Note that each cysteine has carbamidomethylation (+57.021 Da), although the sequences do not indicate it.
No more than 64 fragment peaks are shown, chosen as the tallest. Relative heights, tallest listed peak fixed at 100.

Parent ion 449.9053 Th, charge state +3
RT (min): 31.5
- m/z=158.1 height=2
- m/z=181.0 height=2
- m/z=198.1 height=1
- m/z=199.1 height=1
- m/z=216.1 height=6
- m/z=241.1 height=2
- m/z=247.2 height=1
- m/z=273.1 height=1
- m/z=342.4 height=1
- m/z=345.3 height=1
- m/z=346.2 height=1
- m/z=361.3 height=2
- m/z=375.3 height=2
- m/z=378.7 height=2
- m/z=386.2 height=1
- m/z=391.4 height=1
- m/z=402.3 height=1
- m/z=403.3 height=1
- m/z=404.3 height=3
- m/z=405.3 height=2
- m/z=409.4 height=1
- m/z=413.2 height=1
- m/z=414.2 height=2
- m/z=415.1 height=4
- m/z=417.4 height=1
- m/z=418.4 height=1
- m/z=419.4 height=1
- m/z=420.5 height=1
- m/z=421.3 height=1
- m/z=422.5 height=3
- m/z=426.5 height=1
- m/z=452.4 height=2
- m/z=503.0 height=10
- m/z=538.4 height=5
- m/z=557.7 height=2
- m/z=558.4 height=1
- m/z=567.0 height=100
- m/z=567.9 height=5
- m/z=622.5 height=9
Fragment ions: 158.1 y1-NH3+, 216.1 b2+, 503.0 y9++, 538.4 y10++, 567.0 y11++
What it could be:
1. SQGATFGPVKAER, probability 99%
Modified residues: none | Formula: C58H94N18O19 | Calculated mass: 1346.6943 Da | Mass error: -0.1 ppm | Intensity explained: 66% | Precursor neutral mass: 1346.694 Da | Order not shown by the fragments: S1-Q2, T5-R13

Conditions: The biological source of the sample is Trypanosoma cruzi Dm28c. Experimental condition: strain: Dm28c; genotype: wild type. Digestion protease: trypsin. Data acquired on LTQ Orbitrap XL ETD. The fragment scans are low resolution (about ±0.5 m/z).